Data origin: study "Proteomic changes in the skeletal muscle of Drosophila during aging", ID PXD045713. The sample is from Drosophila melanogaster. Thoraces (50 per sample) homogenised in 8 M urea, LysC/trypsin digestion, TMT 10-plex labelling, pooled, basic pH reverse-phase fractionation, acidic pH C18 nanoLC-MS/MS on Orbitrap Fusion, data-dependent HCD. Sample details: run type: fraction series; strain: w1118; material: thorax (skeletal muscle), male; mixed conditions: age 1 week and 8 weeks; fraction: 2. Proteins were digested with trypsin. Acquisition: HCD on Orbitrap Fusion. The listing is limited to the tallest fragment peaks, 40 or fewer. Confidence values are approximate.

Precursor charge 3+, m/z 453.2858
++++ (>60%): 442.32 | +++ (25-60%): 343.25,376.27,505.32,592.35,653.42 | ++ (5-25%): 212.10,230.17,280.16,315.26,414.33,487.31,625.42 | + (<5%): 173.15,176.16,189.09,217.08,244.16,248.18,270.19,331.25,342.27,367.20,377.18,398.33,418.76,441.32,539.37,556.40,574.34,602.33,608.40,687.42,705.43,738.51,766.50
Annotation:
  376.27 y1
  505.32 y2
  592.35 y3
  705.43 y4
  343.25 b1
  442.32 b2
  539.37 b3
  653.42 b4
  766.50 b5
  487.31 y2-H2O
  244.16 y2-H2O++
  574.34 y3-H2O
  687.42 y4-H2O
  315.26 a1
  414.33 a2
  625.42 a4
  738.51 a5
  189.09 int SE-CO
  212.10 int PN
  217.08 int SE
  230.17 tag ion
Matches:
1. [TMT6plex]-IVPNLSEK[TMT6plex] | 99%
Modified residues: a TMT 6/10/11-plex tag on the N-terminus and a TMT 6/10/11-plex tag on K8 | Intensity explained: 93% | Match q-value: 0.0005 | Precursor neutral mass: 1356.836 Da